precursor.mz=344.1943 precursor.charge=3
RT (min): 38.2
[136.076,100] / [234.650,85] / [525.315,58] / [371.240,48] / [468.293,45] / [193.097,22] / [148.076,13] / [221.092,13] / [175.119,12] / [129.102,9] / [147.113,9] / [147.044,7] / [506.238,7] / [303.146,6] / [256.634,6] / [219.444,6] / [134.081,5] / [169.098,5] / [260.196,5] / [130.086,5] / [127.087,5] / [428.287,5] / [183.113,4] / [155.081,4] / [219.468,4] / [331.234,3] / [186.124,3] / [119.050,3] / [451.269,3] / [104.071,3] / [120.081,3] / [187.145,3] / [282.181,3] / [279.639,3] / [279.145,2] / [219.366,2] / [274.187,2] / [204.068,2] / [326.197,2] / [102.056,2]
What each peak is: [(147.113, "y(1) +K"), (260.196, "y(2) +L"), (331.234, "y(3) +A"), (428.287, "y(4) +P"), (506.238, "b(3) +YRE[Carbamidomethyl]"), (129.102, "y(1)-H2O"), (130.086, "y(1)-NH3"), (303.146, "b(2)-NH3"), (282.181, "int(PAL)"), (136.076, "imm. Y")]
Hits: {"YRE[Carbamidomethyl]PPALK": "tentative", "[Carbamidomethyl]-YREPPALK": "speculative"}
The doubt is over which residue is modified.
Neutral mass: 1029.561 Da

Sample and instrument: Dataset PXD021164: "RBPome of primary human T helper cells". This one is from Homo sapiens. Experimental condition: material: induced regulatory CD4+ T cells; treatment: UV crosslinking; extract: oligo-dT RNA interactome capture eluate, RNase treated. Digest: trypsin. For these measurements the instrument was Q Exactive HF and fragmentation was done by HCD.